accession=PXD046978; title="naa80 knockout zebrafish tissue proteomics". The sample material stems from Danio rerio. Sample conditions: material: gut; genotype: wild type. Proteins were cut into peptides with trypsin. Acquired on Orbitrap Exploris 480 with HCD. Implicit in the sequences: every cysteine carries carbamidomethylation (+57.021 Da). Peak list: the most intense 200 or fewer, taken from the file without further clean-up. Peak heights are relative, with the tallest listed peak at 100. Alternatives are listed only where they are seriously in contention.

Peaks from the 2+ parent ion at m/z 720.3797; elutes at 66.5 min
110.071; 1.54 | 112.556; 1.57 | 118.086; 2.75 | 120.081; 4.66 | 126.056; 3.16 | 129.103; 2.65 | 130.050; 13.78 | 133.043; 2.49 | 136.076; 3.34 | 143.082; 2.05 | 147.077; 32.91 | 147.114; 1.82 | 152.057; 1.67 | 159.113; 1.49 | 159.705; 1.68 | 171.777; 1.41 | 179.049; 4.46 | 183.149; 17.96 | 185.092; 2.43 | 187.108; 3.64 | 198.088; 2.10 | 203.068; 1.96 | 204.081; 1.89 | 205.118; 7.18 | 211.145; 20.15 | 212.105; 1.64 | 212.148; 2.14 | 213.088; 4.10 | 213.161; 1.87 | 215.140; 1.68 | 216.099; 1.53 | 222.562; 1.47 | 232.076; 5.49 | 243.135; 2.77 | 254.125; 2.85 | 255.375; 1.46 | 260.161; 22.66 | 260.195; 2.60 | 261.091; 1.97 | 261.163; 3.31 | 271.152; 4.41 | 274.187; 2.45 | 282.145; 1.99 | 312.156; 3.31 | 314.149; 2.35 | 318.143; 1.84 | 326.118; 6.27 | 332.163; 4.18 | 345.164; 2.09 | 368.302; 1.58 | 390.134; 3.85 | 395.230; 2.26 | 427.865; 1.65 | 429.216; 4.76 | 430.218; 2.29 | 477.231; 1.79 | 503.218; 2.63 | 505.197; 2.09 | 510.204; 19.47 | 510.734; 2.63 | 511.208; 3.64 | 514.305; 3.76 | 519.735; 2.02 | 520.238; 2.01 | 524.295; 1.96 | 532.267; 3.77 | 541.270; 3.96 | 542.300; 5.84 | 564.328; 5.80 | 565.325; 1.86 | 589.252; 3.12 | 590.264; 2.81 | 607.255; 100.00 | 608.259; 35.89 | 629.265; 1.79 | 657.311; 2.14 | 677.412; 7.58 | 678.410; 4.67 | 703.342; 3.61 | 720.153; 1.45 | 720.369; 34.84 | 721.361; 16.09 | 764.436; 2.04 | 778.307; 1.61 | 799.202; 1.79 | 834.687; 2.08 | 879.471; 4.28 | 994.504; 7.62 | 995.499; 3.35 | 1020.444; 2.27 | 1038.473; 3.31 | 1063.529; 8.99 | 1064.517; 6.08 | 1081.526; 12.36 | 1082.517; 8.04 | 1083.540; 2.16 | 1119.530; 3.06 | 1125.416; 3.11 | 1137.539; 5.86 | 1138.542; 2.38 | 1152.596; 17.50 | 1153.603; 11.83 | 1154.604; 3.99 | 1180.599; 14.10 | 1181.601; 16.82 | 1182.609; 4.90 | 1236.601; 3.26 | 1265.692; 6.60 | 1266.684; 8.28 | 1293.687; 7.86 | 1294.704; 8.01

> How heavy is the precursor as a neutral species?
Taking the proton mass 1.00728 off the m/z and then multiplying by 2 gives 1438.745 Da.

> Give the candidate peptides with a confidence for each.
NRPPVISDDSVLQ (99%)

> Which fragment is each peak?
[(130.050, "y1-NH3"), (147.077, "y1"), (243.135, "y2-NH3"), (254.125, "b2-NH3"), (260.161, "y2"), (261.163, "y2 iso1"), (271.152, "b2"), (532.267, "b10-H2O^2+"), (541.270, "b10^2+"), (564.328, "b5"), (677.412, "b6"), (678.410, "b6 iso1"), (764.436, "b7"), (879.471, "b8"), (994.504, "b9"), (995.499, "b9 iso1"), (1063.529, "b10-H2O"), (1081.526, "b10"), (1180.599, "b11"), (1181.601, "b11 iso1"), (1182.609, "b11 iso2"), (1265.692, "a12"), (1293.687, "b12")]

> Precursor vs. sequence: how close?
A theoretical m/z of 720.3781 puts the error at +2.2 ppm.

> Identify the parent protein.
Poly [ADP-ribose] polymerase (parp3, Q7ZVB0), residues 267 to 279.

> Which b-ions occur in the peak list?
b2, b5, b6, b7, b8, b9, b10, b11 and b12.

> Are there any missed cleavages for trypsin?
Zero missed sites.